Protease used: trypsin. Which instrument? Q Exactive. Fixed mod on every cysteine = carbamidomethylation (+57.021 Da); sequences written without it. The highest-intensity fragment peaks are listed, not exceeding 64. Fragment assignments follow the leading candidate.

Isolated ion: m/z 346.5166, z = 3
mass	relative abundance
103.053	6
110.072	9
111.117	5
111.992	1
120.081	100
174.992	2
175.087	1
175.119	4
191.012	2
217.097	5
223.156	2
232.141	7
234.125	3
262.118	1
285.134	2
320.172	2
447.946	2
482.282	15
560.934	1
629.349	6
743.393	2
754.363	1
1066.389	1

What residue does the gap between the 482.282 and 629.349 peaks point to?
With a residue mass of 147.068, phenylalanine (F) matches the gap of 147.067.

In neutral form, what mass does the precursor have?
First m/z − 1.00728, then × 3: 1036.528 Da.

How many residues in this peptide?
Residues: 8.

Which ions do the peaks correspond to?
{"175.12": "y1 +R", "232.14": "y2 +G", "482.28": "y4 +HI", "629.35": "y5 +F", "743.39": "y6 +N", "234.13": "internal FN-CO", "262.12": "internal FN", "285.13": "internal FH", "110.07": "immonium H", "120.08": "immonium F"}

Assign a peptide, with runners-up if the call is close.
FFNFHIGR
Chance of being right: 99%
Alternative assignments: none

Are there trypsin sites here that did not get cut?
Count: 0.

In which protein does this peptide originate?
Uncharacterized protein (TPE_1930, S6A8T8, Treponema pedis), residues 209 to 216.

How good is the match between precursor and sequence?
From the calculated m/z, 346.5154, an error of +3.5 ppm follows.